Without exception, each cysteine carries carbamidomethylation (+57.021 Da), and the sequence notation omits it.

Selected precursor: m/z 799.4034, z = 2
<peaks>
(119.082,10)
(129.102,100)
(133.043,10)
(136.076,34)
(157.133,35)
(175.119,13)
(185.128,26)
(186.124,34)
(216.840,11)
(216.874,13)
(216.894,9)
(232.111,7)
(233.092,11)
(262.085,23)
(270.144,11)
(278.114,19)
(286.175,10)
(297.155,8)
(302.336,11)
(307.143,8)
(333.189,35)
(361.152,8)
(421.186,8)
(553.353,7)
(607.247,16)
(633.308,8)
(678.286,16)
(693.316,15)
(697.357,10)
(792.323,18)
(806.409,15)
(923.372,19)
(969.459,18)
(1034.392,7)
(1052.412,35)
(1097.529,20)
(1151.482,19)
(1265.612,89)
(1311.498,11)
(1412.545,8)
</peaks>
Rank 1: FGKPAQYISGTDGTR
P(correct): 99%
Not ruled out: none
Mods: none
Formula: C70H108N20O23
Calculated mass: 1596.7896 Da
Mass error: +1.6 ppm
Backbone bonds with an ion: 8 of 14
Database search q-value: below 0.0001
Residues the ladder does not order: F1-G2, P4-A5, S9-D12, G13-T14
Fragment assignments:
y1 175.119
y7 693.316
y8 806.409
y9 969.459
y10 1097.529
y13^2+ 697.357
b3 333.189
b12 1265.612
b12^2+ 633.308
int(PAQ) 297.155
imm Y 136.076
Another precursor seems to contribute: AITCVEMNAGENCK, 2+, precursor 798.84. Ions: b2 185.128, b3 286.175, y2 307.143, y3 421.186, y5 607.247, y6 678.286, y8 923.372, y9 1052.412, y10 1151.482

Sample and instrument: Source species: Giardia duodenalis assemblage B. Conditions of this sample: strain: WBC6; material: trophozoites; genotype: wild type (untransfected); medium: modified TYI-S-33. Peptides were produced with trypsin as the protease. Recorded with HCD fragmentation (instrument: Q Exactive HF).